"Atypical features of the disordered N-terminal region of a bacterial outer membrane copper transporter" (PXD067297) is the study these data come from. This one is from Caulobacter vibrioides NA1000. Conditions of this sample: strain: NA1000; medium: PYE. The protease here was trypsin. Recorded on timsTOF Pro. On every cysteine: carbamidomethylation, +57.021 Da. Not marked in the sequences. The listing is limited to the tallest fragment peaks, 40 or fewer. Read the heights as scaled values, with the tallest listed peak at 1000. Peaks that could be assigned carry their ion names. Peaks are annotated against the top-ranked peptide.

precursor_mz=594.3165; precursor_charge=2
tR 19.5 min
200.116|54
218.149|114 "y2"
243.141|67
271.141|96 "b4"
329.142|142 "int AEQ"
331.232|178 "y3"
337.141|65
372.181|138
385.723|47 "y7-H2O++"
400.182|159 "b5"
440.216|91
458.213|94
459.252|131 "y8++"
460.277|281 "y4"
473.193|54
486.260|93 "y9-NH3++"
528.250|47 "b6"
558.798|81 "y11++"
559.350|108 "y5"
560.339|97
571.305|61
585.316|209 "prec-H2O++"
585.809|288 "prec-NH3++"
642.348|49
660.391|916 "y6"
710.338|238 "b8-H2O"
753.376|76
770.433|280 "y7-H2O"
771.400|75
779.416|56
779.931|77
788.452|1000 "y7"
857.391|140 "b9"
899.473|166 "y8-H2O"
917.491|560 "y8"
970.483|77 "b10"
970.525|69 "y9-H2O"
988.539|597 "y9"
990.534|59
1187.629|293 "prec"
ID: AGAAEQTVEIAK (99%)
Modifications: none | Calculated mass: 1186.6194 Da | Precursor mass error: -0.8 ppm | Source protein: Uncharacterized RNA methyltransferase CC_1326 (CC_1326, Q9A8M7) | Position in protein: 351-362